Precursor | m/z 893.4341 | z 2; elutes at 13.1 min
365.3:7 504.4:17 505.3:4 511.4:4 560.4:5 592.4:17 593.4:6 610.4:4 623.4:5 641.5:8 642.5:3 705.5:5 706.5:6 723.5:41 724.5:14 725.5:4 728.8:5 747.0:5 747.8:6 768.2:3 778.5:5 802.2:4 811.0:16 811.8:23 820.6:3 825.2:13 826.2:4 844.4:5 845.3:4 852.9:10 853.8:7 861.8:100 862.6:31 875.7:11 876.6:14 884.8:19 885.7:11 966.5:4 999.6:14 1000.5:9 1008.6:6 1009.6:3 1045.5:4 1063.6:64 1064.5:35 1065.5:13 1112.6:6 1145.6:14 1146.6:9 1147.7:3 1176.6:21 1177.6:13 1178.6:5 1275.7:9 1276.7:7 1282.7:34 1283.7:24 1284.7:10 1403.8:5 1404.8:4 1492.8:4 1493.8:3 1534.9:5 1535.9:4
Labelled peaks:
y4: 504.4
y5: 641.5
y6: 778.5
y8: 966.5
y9: 1063.6
y10: 1176.6
y11: 1275.7
y12: 1403.8
y13: 1534.9
y13^2: 768.2
y14^2: 825.2
b4: 511.4
b5: 610.4
b6: 723.5
b7: 820.6
b9: 1008.6
b10: 1145.6
b11: 1282.7
b13: 1492.8
b13^2: 747.0
b14^2: 811.0
y5-H2O: 623.4
y9-H2O: 1045.5
b3-H2O: 365.3
b5-H2O: 592.4
b6-H2O: 705.5
b6-NH3: 706.5
parent-H2O^2: 884.8
y4 iso1: 505.3
y5 iso1: 642.5
b6 iso1: 724.5
b9 iso1: 1009.6
y9 iso1: 1064.5
b10 iso1: 1146.6
y10 iso1: 1177.6
y11 iso1: 1276.7
b11 iso1: 1283.7
y12 iso1: 1404.8
b13 iso1: 1493.8
y13 iso1: 1535.9
Candidates: {"HNMKVLPGMHHPIQM[Oxidation]": 0.99}
Modified residues: oxidation on M15 | Chemical formula: C77H124N24O19S3 | Bond coverage: 12 of 14 | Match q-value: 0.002 | Source protein: CUGBP Elav-like family member 1 (CELF1, Q92879) | Residues: 80-94 | Species: Homo sapiens | Precursor neutral mass: 1784.854 Da | Termini: one end was not made by the enzyme

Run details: The sample was obtained from Homo sapiens. Digest: chymotrypsin. Fragment spectra were generated by CID and measured on Orbitrap Fusion Lumos. Fragment m/z values are accurate only to about 0.5.